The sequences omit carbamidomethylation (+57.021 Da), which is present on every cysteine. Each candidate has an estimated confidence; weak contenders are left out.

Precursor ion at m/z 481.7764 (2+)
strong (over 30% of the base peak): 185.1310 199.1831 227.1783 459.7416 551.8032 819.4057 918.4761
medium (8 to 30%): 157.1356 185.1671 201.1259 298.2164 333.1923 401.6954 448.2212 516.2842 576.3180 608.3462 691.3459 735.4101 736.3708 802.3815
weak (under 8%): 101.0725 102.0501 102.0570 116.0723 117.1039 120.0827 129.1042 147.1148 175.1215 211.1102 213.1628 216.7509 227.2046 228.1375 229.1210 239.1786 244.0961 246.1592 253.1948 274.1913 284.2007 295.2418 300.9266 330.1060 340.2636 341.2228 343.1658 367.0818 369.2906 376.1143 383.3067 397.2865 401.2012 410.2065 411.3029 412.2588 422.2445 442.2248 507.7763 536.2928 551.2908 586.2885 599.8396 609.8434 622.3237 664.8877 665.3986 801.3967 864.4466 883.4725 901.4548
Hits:
- LIAEFDVR [very likely, 90%]
Modifications: none; Chemical formula: C44H71N11O13; Calculated monoisotopic mass: 961.5233 Da; Backbone bonds with an ion: 5 of 7; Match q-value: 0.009; Neutral mass: 961.538 Da
What each peak is: 102.0570 immonium E | 120.0827 immonium F | 175.1215 y1 | 199.1831 a2 | 227.1783 b2 | 274.1913 y2 | 298.2164 b3 | 536.2928 y4 | 736.3708 y6
Looks chimeric with: LLLAIVQDKDSAR, 3+, precursor 481.29. Ions: 246.1592 y2 | 333.1923 y3 | 340.2636 b3 | 411.3029 b4 | 448.2212 y4 | 576.3180 y5 | 691.3459 y6 | 819.4057 y7 | 918.4761 y8

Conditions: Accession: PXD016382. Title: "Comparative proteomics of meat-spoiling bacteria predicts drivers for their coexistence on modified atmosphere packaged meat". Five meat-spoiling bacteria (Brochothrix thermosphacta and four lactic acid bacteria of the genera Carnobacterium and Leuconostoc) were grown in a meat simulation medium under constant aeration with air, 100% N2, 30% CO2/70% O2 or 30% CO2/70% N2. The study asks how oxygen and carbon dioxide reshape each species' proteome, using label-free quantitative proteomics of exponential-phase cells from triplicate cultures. Proteolysis was carried out with trypsin. MS/MS on Q Exactive HF-X, fragmentation by HCD.